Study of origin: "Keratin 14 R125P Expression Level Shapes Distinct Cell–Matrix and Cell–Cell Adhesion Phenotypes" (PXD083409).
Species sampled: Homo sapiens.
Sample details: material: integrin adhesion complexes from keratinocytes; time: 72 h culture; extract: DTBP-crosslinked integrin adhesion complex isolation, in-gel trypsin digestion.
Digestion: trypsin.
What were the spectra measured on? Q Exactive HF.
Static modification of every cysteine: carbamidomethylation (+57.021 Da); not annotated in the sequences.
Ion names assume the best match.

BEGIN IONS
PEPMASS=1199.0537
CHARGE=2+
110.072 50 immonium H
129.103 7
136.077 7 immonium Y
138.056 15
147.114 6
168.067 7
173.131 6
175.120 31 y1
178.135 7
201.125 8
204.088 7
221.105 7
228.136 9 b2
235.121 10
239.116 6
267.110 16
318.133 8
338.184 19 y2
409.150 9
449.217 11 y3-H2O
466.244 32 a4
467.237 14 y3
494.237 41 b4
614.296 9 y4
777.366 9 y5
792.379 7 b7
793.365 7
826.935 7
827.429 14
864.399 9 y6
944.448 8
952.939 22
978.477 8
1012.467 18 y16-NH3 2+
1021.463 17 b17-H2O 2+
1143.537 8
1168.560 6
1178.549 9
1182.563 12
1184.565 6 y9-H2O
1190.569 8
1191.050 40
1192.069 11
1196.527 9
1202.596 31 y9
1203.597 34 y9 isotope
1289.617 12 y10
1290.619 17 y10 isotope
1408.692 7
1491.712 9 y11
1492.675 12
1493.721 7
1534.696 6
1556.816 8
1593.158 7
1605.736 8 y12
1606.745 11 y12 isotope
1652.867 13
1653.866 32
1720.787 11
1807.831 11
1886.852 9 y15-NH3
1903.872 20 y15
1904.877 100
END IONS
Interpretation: LNEHPSNNW[Oxidation]SPQLSYFEYR
Probability correct: 90%
Bonds covered: 12 of 18
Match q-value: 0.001
Protein's organism: Homo sapiens
Order not shown by the fragments: L1-N2, E3-H4, P5-N7, P11-L13